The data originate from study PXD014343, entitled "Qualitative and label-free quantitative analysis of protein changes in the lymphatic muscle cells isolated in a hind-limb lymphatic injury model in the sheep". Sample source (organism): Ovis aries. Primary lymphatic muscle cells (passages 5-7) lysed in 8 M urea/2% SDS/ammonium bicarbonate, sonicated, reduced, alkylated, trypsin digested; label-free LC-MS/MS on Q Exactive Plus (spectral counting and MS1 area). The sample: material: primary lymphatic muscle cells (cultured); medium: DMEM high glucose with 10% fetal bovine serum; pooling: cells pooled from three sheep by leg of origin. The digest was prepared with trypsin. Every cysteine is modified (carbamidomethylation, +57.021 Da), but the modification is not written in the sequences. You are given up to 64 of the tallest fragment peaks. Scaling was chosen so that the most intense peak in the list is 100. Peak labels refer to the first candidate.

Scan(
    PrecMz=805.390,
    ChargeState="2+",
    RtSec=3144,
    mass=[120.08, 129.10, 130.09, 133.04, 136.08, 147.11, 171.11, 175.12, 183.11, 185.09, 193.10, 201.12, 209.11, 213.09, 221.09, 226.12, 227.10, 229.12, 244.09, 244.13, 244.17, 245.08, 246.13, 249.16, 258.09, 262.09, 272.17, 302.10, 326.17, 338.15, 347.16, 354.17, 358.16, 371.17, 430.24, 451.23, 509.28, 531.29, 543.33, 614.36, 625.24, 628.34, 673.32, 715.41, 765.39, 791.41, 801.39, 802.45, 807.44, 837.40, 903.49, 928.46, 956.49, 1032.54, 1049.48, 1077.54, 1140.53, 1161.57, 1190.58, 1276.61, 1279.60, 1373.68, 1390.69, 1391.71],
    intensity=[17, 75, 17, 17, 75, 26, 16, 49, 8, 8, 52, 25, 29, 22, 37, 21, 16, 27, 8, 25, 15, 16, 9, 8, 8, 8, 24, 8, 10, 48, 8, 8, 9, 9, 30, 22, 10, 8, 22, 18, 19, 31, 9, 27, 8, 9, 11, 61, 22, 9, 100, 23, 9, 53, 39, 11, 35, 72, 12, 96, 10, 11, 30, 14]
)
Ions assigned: 175.12 -> y1, 272.17 -> y2, 430.24 -> y4, 543.33 -> y5, 614.36 -> y6, 715.41 -> y7, 802.45 -> y8, 903.49 -> y9, 1032.54 -> y10, 1161.57 -> y11, 1276.61 -> y12, 221.09 -> b2, 193.10 -> a2, 183.11 -> internal LS-H2O, 201.12 -> internal LS, 229.12 -> internal LD, 245.08 -> internal DE, 358.16 -> internal LDE, 136.08 -> imm(Y)
Putative peptide: GYLDEETSTALSAPR (prob. 99%)
Modified residues: none
Matched intensity: 50%
Bonds covered: 12 of 14